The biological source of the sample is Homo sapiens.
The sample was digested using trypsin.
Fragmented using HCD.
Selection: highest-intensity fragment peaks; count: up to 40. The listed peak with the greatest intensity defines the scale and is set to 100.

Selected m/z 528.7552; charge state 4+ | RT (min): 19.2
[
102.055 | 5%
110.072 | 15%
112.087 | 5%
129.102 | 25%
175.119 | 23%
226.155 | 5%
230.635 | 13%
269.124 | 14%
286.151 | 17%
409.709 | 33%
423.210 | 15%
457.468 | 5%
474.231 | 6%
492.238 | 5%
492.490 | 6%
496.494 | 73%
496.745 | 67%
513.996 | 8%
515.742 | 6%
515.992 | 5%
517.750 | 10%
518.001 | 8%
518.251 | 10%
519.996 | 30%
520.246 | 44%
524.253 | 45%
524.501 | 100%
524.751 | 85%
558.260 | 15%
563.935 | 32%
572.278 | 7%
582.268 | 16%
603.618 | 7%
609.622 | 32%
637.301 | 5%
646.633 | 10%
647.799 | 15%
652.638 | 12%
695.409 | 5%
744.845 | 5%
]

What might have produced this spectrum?
ERHPSWRSEETQERER
Est. probability: 0.99
Could also be: none

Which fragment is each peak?
524.50 [precursor-NH3++++], 524.75 [precursor-NH3++++ isotope], 496.49 [y15++++], 496.75 [y15++++ isotope], 524.25 [precursor-H2O++++], 409.71 [y6++], 609.62 [y14+++], 563.94 [y13+++], 175.12 [y1+], 286.15 [b2+], 582.27 [y9++], 647.80 [b10++], 423.21 [b3+], 110.07 [imm H], 269.12 [b2-NH3+], 230.64 [y3++], 646.63 [b15+++], 572.28 [y4-NH3+], 603.62 [b14+++], 474.23 [y7++], 457.47 [y14++++], 112.09 [imm R-NH3], 744.85 [y11-NH3++], 102.06 [a1+]